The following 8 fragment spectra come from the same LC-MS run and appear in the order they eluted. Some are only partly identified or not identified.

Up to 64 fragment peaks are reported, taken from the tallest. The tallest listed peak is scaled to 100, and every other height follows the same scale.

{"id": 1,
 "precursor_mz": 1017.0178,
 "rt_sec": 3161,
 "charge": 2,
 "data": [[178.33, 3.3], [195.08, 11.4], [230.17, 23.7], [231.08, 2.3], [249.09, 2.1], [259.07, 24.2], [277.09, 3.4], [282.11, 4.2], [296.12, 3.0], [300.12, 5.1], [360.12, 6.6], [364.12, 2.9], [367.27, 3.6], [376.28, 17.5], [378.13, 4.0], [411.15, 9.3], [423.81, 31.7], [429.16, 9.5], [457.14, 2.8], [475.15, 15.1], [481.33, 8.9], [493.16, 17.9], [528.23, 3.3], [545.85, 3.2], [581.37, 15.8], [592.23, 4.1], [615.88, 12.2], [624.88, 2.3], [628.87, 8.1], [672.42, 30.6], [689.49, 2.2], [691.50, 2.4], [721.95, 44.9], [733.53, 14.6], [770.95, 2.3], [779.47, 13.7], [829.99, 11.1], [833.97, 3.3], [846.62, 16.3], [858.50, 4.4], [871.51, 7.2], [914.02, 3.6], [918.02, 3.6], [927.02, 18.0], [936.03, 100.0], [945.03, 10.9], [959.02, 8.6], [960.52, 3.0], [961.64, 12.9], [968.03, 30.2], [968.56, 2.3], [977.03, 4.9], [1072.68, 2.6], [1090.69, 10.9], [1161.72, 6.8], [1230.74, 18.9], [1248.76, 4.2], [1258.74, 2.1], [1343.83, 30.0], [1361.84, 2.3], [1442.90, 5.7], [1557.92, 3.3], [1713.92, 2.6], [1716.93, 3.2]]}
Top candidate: [+42.0106]-SM[+15.9949]TDVLS[+79.9663]AEDIK[+229.1629]K[+229.1629] [near certain]
Modifications: acetylation on the N-terminus, oxidation on M2, phosphorylation on S7, a TMT 6/10/11-plex tag on K12 and a TMT 6/10/11-plex tag on K13 | Organism: Mus musculus
Labelled peaks: 721.95 = y9-H3PO4^2; 672.42 = y8-H3PO4^2; 968.03 = p-H3PO4^2; 1343.83 = y8-H3PO4; 259.07 = b2-H2O; 230.17 = tag ion; 1230.74 = y7-H3PO4; 493.16 = b4; 376.28 = y1; 846.62 = y3; 581.37 = y6^2; 475.15 = b4-H2O; 733.53 = y2; 779.47 = y10-H3PO4^2; 961.64 = y4; 615.88 = y7-H3PO4^2; 829.99 = y11-H3PO4^2; 1090.69 = y5; 429.16 = b4-CH4SO; 1161.72 = y6; 360.12 = b3-H2O; 1442.90 = y9-H3PO4; 592.23 = b5; 378.13 = b3; 277.09 = b2; 1557.92 = y10-H3PO4; 528.23 = b5-CH4SO; 364.12 = int(M[+15.9949]TD); 1072.68 = y5-H2O; 770.95 = y9^2; 249.09 = a2

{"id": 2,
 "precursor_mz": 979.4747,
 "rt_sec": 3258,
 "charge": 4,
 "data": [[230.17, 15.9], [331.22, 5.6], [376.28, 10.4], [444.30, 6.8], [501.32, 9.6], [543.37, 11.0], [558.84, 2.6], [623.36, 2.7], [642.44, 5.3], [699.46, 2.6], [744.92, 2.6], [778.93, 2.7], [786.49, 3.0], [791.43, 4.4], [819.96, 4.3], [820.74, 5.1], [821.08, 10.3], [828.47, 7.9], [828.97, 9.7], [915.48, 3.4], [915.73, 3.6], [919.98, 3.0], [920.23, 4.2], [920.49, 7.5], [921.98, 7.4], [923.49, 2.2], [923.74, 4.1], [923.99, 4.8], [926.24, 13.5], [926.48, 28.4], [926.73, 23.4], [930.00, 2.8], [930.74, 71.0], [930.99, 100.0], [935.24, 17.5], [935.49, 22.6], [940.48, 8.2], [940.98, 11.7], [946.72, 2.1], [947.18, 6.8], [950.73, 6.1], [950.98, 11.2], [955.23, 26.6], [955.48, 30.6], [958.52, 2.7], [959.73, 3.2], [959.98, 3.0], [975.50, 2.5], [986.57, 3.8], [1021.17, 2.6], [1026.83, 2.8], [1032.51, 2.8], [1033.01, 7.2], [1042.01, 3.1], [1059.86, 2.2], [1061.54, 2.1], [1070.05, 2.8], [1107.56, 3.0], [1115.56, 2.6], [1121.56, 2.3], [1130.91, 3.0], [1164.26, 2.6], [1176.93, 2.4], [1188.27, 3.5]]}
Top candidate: [+229.1629]-TLVVGSAESYTSRPSDS[+79.9663]DVS[+79.9663]LEEDREALRK[+229.1629] [toss-up]; alternatively [+229.1629]-TLVVGSAES[+79.9663]YTSRPSDSDVS[+79.9663]LEEDREALRK[+229.1629] [long shot]; alternatively [+229.1629]-TLVVGSAESYTS[+79.9663]RPSDSDVS[+79.9663]LEEDREALRK[+229.1629] [long shot]; alternatively [+229.1629]-TLVVGSAESYTSRPS[+79.9663]DSDVS[+79.9663]LEEDREALRK[+229.1629] [long shot]
Labelled peaks, assuming the first: 230.17 = tag ion; 940.98 = b16^2+i; 543.37 = b3; 376.28 = y1; 828.97 = y12-H3PO4^2+i; 501.32 = y6^2; 940.48 = b16^2; 828.47 = y12-H3PO4^2; 444.30 = b2; 331.22 = b1; 642.44 = b4; 986.57 = b8; 786.49 = b6; 1032.51 = b18-H3PO4^2; 778.93 = y11-H3PO4^2; 623.36 = y8^2; 699.46 = b5; 558.84 = y7^2

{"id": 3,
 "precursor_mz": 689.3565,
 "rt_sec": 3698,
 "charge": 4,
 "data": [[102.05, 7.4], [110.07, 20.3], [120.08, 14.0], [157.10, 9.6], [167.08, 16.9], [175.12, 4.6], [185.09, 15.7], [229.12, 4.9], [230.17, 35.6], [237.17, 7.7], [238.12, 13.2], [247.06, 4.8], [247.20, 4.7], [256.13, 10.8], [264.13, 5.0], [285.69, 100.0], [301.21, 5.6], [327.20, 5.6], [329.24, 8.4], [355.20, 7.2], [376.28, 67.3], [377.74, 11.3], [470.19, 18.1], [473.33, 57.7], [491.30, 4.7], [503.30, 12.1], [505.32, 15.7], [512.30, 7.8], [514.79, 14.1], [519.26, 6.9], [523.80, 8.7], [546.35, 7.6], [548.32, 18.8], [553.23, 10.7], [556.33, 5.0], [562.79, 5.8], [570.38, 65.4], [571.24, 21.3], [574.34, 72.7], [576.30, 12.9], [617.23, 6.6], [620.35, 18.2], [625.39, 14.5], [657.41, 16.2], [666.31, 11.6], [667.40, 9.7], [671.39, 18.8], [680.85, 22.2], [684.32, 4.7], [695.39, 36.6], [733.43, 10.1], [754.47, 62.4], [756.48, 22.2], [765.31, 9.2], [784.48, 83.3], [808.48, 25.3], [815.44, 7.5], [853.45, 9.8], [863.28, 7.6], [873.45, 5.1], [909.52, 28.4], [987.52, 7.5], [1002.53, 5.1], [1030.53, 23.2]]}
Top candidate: [+229.1629]-VSSAPIPC[+45.9877]PS[+79.9663]PSPAPSAVPSPPK[+229.1629] [toss-up]; alternatively [+229.1629]-VSSAPIPC[+45.9877]PSPS[+79.9663]PAPSAVPSPPK[+229.1629] [toss-up]; alternatively [+229.1629]-VSSAPIPC[+45.9877]PSPSPAPS[+79.9663]AVPSPPK[+229.1629] [long shot]
Organism: Mus musculus
Labelled peaks, assuming the first: 285.69 = y3^2; 784.48 = b6; 574.34 = b4; 376.28 = y1; 570.38 = y3; 754.47 = y5; 473.33 = y2; 230.17 = tag ion; 1030.53 = b8; 756.48 = a6; 671.39 = b5; 167.08 = int(PS-H2O); 657.41 = y4; 185.09 = int(PS); 238.12 = int(SAP-H2O); 503.30 = b3; 377.74 = y5^2; 256.13 = int(SAP); 157.10 = int(PS-CO); 329.24 = b1; 237.17 = y2^2; 546.35 = a4; 355.20 = int(PSAV); 617.23 = int(PS[+79.9663]PSPA); 1002.53 = a8; 556.33 = b4-H2O; 247.06 = int(PC[+45.9877])

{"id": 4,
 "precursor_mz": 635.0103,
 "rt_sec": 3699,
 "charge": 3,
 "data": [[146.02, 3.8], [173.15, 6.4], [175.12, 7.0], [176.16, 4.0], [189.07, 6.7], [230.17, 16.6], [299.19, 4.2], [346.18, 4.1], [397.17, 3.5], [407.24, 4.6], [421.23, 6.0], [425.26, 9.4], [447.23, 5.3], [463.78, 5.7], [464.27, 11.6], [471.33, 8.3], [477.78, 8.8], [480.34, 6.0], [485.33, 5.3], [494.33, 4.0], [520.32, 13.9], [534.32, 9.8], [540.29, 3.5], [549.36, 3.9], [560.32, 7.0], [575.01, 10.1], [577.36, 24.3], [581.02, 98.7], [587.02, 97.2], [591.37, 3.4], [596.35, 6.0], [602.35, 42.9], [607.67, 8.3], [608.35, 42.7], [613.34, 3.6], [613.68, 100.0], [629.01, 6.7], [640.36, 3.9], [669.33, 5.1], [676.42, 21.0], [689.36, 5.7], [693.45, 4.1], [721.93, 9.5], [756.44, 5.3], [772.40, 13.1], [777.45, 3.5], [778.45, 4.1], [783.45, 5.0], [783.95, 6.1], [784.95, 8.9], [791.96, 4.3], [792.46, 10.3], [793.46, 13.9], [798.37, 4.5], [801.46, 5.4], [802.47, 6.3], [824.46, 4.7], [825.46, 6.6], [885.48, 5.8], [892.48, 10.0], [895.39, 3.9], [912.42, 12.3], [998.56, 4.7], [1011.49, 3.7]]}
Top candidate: [+229.1629]-S[+79.9663]SK[+229.1629]LIM[+15.9949]ELTGGGR [likely]; alternatively [+229.1629]-SS[+79.9663]K[+229.1629]LIM[+15.9949]ELTGGGR [long shot]
Organism: Mus musculus
Labelled peaks, assuming the first: 613.68 = p-CH4SO^3; 602.35 = p-H3PO4^3; 230.17 = tag ion; 772.40 = y8-CH4SO; 534.32 = b5^2; 477.78 = b4^2; 560.32 = y6; 175.12 = y1; 629.01 = p-H2O^3; 421.23 = b3^2; 885.48 = y9-CH4SO; 689.36 = y7; 447.23 = y5; 485.33 = b5-H3PO4^2; 998.56 = y10-CH4SO; 346.18 = y4; 397.17 = b1

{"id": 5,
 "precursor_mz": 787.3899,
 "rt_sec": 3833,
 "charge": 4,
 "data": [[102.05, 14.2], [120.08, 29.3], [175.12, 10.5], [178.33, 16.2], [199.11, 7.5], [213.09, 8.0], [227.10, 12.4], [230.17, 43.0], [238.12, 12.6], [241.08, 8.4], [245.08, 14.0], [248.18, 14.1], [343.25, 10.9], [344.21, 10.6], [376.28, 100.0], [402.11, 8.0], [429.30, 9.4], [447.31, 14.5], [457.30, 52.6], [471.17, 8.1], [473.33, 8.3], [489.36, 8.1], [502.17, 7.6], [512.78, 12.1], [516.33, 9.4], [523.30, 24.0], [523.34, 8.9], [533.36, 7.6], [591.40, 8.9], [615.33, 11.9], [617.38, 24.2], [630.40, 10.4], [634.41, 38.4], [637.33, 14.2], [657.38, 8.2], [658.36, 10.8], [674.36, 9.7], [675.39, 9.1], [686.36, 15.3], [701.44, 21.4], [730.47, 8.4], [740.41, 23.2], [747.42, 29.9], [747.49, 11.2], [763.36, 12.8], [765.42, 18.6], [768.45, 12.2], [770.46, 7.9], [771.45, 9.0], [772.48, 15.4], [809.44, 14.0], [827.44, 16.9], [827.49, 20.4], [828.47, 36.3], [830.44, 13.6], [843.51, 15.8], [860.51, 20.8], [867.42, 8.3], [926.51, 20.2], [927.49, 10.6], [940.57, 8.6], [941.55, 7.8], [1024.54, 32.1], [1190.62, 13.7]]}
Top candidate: [+229.1629]-QVEALGLATGVSPAPGT[+79.9663]PS[+79.9663]PPPAATVTDR [likely]; alternatively [+229.1629]-QVEALGLATGVS[+79.9663]PAPGTPS[+79.9663]PPPAATVTDR [long shot]
Organism: Mus musculus
Labelled peaks, assuming the first: 457.30 = b2; 230.17 = tag ion; 1024.54 = y10; 827.49 = b6; 102.05 = imm. E; 1190.62 = y12-H3PO4; 830.44 = y8; 763.36 = y15-H3PO4^2; 512.78 = y10^2; 927.49 = y9; 175.12 = y1; 429.30 = a2; 940.57 = b7; 657.38 = b4; 770.46 = b5

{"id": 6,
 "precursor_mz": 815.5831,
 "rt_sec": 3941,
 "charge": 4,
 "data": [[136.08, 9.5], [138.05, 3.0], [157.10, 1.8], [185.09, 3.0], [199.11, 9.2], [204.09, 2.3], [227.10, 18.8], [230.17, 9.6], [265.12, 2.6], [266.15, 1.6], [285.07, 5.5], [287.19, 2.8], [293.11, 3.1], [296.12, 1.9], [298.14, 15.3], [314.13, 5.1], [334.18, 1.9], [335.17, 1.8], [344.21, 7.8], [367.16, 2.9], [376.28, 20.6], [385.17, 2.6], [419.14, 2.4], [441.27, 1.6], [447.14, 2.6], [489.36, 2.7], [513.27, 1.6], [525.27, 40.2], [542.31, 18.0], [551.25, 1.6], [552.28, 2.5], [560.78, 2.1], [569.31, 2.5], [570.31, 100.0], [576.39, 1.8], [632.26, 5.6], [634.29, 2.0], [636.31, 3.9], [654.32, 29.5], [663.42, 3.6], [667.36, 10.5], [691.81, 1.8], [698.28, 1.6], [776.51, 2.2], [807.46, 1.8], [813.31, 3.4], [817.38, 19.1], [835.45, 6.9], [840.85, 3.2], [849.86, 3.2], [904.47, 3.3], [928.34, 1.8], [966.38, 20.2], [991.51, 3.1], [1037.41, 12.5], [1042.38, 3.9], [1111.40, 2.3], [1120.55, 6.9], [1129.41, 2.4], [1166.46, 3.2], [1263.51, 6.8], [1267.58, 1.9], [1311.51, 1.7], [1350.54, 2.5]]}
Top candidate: [+229.1629]-GGPEPPAS[+79.9663]SEM[+15.9949]DDNSLSPEAC[+45.9877]YEC[+45.9877]K[+229.1629] [toss-up]; alternatively [+229.1629]-GGPEPPASS[+79.9663]EM[+15.9949]DDNSLSPEAC[+45.9877]YEC[+45.9877]K[+229.1629] [toss-up]
Organism: Mus musculus
Labelled peaks, assuming the first: 570.31 = b4; 525.27 = y2; 654.32 = y3; 376.28 = y1; 966.38 = y5; 817.38 = y4; 227.10 = int(PE); 542.31 = a4; 298.14 = int(PEA); 1037.41 = y6; 667.36 = b5; 230.17 = tag ion; 136.08 = imm. Y; 199.11 = int(PE-CO); 344.21 = b2; 835.45 = b7; 1120.55 = b10-H3PO4; 1263.51 = y8; 632.26 = y8^2; 314.13 = int(SPE); 636.31 = y3-H2O; 904.47 = b8-H3PO4; 1166.46 = y7; 293.11 = int(YE); 991.51 = b9-H3PO4; 185.09 = int(SP); 287.19 = b1; 447.14 = int(PEAC[+45.9877]); 265.12 = int(YE-CO); 385.17 = int(SPEA); 1350.54 = y9; 296.12 = int(SPE-H2O); 1267.58 = b11-H3PO4; 807.46 = a7; 157.10 = int(SP-CO); 441.27 = b3; 266.15 = int(PPA)

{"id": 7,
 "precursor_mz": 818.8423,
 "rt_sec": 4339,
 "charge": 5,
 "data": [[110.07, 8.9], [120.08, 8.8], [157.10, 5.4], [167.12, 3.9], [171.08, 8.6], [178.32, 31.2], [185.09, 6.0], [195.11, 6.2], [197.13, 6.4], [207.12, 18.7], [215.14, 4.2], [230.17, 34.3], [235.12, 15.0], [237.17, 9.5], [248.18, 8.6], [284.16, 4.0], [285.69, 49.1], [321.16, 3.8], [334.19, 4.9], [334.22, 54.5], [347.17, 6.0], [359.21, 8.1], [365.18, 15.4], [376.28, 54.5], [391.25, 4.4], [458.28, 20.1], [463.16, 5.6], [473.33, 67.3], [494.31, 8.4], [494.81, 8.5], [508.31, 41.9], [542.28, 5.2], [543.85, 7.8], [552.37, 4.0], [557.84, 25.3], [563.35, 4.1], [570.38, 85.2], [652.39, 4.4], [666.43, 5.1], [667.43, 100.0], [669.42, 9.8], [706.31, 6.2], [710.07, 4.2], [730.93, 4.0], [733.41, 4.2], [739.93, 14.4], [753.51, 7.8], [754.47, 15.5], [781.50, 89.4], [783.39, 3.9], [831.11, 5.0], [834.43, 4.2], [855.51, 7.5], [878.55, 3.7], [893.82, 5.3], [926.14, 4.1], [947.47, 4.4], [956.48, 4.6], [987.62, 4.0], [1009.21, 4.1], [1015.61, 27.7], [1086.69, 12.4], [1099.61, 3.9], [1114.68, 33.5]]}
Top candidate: [+229.1629]-EVPLLPHVPPTS[+79.9663]PPK[+229.1629]S[+79.9663]PVSDTLSGALTSPPPK[+229.1629] [toss-up]; alternatively [+229.1629]-EVPLLPHVPPTS[+79.9663]PPK[+229.1629]SPVSDTLS[+79.9663]GALTSPPPK[+229.1629] [long shot]; alternatively [+229.1629]-EVPLLPHVPPTS[+79.9663]PPK[+229.1629]SPVS[+79.9663]DTLSGALTSPPPK[+229.1629] [long shot]; alternatively [+229.1629]-EVPLLPHVPPTS[+79.9663]PPK[+229.1629]SPVSDT[+79.9663]LSGALTSPPPK[+229.1629] [long shot]
Labelled peaks, assuming the first: 667.43 = y4; 781.50 = b5; 570.38 = y3; 473.33 = y2; 334.22 = y4^2; 376.28 = y1; 285.69 = y3^2; 508.31 = b7^2; 230.17 = tag ion; 1114.68 = b8; 1015.61 = b7; 557.84 = b8^2; 458.28 = b2; 207.12 = int(PH-CO); 754.47 = y5; 235.12 = int(PH); 739.93 = b12-H3PO4^2; 1086.69 = a8; 237.17 = y2^2; 110.07 = imm. H; 359.21 = b1; 753.51 = a5; 855.51 = y6; 197.13 = int(VP); 195.11 = int(PP); 185.09 = int(SP); 463.16 = int(PPTS[+79.9663]); 157.10 = int(SP-CO); 831.11 = b18^3; 334.19 = int(PHV); 710.07 = b15^3; 215.14 = int(TL); 284.16 = int(PVS); 552.37 = y3-H2O; 987.62 = a7; 167.12 = int(PP-CO); 878.55 = b6

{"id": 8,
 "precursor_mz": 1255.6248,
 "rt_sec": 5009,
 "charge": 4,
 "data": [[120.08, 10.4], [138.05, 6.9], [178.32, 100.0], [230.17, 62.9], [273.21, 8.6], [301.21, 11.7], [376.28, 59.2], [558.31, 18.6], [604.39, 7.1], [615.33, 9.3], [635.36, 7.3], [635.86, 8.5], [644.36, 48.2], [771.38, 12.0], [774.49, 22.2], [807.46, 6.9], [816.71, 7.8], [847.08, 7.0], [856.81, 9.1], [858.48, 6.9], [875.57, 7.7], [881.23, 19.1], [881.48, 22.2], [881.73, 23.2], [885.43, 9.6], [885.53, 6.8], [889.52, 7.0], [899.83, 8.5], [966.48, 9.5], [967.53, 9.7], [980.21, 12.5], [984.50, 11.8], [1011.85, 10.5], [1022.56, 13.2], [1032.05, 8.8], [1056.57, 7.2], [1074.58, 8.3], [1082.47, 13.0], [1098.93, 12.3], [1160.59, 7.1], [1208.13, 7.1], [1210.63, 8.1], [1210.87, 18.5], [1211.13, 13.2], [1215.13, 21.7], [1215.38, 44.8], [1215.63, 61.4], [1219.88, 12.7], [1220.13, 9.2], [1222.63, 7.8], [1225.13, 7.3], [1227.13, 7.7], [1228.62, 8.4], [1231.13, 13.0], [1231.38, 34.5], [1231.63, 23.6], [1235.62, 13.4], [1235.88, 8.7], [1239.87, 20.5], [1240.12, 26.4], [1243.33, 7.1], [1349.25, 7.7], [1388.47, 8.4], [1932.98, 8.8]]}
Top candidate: [+229.1629]-AGAEGS[+79.9663]SNVFSM[+15.9949]FDQTQIQEFK[+229.1629]EAFTVIDQNRDGIIDK[+229.1629] [toss-up]; alternatively [+229.1629]-AGAEGSS[+79.9663]NVFSM[+15.9949]FDQTQIQEFK[+229.1629]EAFTVIDQNRDGIIDK[+229.1629] [long shot]
Organism: Mus musculus
Labelled peaks, assuming the first: 230.17 = tag ion; 376.28 = y1; 644.36 = y9^2; 1231.38 = p-H3PO4^4+i; 1231.63 = p-H3PO4^4+2i; 774.49 = y5; 558.31 = b4; 1022.56 = y22^3; 1082.47 = b9; 1231.13 = p-H3PO4^4; 1098.93 = y24^3; 771.38 = b7-H3PO4; 984.50 = b9-H3PO4; 301.21 = b1; 120.08 = imm. F; 967.53 = y15^2; 885.43 = b8-H3PO4; 615.33 = b5; 1032.05 = y16^2; 273.21 = a1; 635.86 = y9-H2O^2+i; 635.36 = y9-H2O^2; 604.39 = y3; 889.52 = y6; 858.48 = y13^2; 807.46 = y17^3

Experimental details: In terms of species, the sample is from Mus musculus. Sample details: strain: C57BL/6J; material: quadriceps muscle; extract: TiO2 phosphopeptide enrichment (acetyl-lysine flow-through); sex: male; mixed groups: young, aged, aged + Corylin, pooled reference. Protein cleavage by trypsin. Source instrument: Orbitrap Fusion Lumos.